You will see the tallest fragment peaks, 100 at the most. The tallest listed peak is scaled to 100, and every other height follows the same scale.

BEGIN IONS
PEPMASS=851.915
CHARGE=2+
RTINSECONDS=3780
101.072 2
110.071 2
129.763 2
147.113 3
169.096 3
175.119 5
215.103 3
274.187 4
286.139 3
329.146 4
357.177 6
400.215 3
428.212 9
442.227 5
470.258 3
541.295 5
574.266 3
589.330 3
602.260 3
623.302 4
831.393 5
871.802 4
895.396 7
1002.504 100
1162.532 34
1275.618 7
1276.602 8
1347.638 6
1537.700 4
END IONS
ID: AAVDALC(+57.02)PC(+57.02)GVSVEVR
Certainty: 90%
Competing matches: -
Elemental formula: C70H119N21O24S2 | Calculated mass: 1701.8178 Da | Share of listed intensity explained: 72% | Bonds covered: 7 of 15 | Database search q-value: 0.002 | Protein's organism: Drosophila melanogaster
Fragment assignments:
m/z 175.119: y1
m/z 274.187: y2
m/z 589.330: y5
m/z 1002.504: y9
m/z 1162.532: y10
m/z 1275.618: y11
m/z 357.177: b4
m/z 428.212: b5
m/z 541.295: b6
m/z 400.215: a5
m/z 215.103: VD internal
m/z 286.139: AVD internal

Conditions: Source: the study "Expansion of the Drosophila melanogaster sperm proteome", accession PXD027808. Taxonomy: Drosophila melanogaster. Sperm in LDS buffer with reducing agent, 1D SDS-PAGE, in-gel trypsin digestion; nano C18 EASY-spray column, 120 min acetonitrile gradient; Q Exactive, data-dependent Top 20 MS/MS. Sample details: strain: w1118; material: sperm from seminal vesicles; time: 7 days old; medium: cornmeal medium. Proteins were subjected to digestion with trypsin. What were the spectra measured on? Q Exactive.